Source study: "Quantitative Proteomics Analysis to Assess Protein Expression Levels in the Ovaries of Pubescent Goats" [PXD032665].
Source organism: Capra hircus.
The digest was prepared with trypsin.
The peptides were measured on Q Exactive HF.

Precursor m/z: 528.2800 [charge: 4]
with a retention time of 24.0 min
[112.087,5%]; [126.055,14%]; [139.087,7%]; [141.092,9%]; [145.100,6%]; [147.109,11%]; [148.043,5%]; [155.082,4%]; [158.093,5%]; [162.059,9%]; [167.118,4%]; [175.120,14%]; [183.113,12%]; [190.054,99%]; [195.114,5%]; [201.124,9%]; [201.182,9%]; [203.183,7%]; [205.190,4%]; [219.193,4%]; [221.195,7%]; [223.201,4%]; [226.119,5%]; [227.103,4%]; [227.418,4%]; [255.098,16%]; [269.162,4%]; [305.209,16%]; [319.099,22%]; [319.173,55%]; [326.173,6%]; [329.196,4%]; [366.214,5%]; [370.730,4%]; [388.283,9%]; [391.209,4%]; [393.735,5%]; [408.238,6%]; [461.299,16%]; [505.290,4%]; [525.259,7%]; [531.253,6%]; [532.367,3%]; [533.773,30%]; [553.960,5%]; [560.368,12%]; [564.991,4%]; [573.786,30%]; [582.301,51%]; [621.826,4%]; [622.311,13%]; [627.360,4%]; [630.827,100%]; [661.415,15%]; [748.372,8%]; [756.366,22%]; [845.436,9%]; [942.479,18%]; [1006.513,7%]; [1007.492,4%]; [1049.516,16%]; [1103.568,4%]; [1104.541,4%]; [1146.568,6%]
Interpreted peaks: 112.09 (Imm-R-NH3); 155.08 (internal PG); 158.09 (y1-NH3); 162.06 (a1); 167.12 (internal PP-CO); 175.12 (y1); 190.05 (b1); 195.11 (internal PP); 226.12 (internal PQ); 255.10 (b2-CH4SO); 319.10 (b2); 319.17 (y3); 408.24 (internal PPGR); 505.29 (internal PPPGR); 525.26 (y10-NH3^2+); 531.25 (y5); 533.77 (y10^2+); 564.99 (y13^3+); 573.79 (y11-NH3^2+); 582.30 (y11^2+); 621.83 (y12-H2O^2+); 622.31 (y12-NH3^2+); 630.83 (y12^2+); 756.37 (y7); 1049.52 (y10-NH3); 1146.57 (y11-NH3)
Putative peptide: (+42.01)-M(+15.99)EVK(+304.21)PPPGRPQPDSGR (0.99)
Modifications: acetylation on the N-terminus, oxidation on M1 and an iTRAQ 8-plex tag on K4
Elemental formula: C83[13C]7H148N27[15N]O28S
Theoretical neutral mass: 2109.0944 Da
Precursor mass error: -1.6 ppm
Share of listed intensity explained: 66%
Cleavages seen: 10 of 15
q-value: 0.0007